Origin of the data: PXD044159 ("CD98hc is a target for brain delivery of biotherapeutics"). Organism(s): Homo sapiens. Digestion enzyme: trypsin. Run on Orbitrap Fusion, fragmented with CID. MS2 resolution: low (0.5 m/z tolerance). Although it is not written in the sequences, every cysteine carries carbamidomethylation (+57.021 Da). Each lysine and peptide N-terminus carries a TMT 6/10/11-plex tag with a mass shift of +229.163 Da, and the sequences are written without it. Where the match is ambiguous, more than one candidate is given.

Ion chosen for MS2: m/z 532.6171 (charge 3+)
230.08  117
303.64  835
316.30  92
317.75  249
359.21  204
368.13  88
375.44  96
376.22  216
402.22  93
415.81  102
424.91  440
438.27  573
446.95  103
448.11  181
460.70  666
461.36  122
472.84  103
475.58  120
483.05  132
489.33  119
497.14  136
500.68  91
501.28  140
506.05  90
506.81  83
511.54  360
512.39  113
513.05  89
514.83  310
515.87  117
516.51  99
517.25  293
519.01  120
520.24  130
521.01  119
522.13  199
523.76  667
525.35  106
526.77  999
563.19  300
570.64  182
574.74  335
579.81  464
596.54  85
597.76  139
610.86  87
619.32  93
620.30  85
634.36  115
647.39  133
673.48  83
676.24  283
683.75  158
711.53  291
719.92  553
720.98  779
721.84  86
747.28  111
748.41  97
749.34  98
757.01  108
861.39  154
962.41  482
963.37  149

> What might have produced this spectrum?
AHPVTNAIDGSER
ID confidence: secure

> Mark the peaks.
317.75 [b4(2+)] | 368.13 [b5(2+)] | 438.27 [b2] | 448.11 [y4] | 460.70 [b7(2+)] | 517.25 [b8(2+) or b3-H2O] | 526.77 [p-H2O(3+)] | 563.19 [y5] | 574.74 [b9(2+)] | 579.81 [y11(2+)] | 634.36 [b4] | 676.24 [y6] | 711.53 [b12(2+)] | 747.28 [y7] | 861.39 [y8] | 962.41 [y9] | 963.37 [y9 13C]

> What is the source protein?
Laminin subunit alpha-3 (LAMA3, Q16787), residues 113 to 125.

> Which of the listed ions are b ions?
b2, b4, b5, b7, b9 and b12.

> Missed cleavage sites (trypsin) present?
No site was missed.